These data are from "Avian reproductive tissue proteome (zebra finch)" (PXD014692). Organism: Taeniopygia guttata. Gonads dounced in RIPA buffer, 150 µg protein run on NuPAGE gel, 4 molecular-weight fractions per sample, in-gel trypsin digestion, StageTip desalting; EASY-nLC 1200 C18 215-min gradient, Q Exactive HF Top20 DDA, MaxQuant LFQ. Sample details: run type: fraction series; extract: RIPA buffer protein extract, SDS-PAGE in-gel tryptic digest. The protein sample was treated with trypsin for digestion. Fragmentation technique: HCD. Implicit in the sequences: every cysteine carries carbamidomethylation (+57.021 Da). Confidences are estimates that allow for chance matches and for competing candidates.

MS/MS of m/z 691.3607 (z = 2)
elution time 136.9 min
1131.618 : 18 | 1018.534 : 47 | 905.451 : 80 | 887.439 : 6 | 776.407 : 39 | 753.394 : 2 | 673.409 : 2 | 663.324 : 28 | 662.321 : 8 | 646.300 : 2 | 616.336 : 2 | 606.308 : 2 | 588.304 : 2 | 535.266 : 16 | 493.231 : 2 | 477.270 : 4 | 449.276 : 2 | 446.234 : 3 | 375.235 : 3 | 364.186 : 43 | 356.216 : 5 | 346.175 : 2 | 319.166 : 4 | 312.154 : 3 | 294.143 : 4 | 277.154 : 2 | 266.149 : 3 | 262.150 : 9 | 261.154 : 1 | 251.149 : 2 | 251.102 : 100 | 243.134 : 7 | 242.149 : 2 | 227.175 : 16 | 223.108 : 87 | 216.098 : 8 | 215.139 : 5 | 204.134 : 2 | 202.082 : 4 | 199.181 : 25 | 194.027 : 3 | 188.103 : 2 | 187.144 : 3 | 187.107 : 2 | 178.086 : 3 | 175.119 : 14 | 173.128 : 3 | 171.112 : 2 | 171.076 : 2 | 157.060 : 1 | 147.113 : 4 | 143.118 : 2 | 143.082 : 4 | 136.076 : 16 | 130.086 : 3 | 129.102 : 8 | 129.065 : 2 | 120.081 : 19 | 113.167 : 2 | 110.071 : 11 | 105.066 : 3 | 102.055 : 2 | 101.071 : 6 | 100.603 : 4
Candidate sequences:
1. SYLIEIQCISR: 99%
Calculated mass: 1380.7071 Da | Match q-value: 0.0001 | Protein match: Caveolin (CAV1, A0A674GYW5) | Location: 136-146 | Protein's organism: Taeniopygia guttata | Measured neutral mass: 1380.707 Da | Residues whose order the peaks leave open: S1-Y2
Ion assignments:
175.119,y1
262.150,y2
375.235,y3
535.266,y4
663.324,y5
776.407,y6
905.451,y7
1018.534,y8
1131.618,y9
251.102,b2
364.186,b3
477.270,b4
606.308,b5
646.300,y5-NH3
887.439,y7-H2O
346.175,b3-H2O
588.304,b5-H2O
223.108,a2
449.276,a4
199.181,internal LI-CO
215.139,internal IE-CO
227.175,internal LI
242.149,internal IQ
243.134,internal IE
277.154,internal YL
356.216,internal LIE
101.071,imm(Q)
102.055,imm(E)
136.076,imm(Y)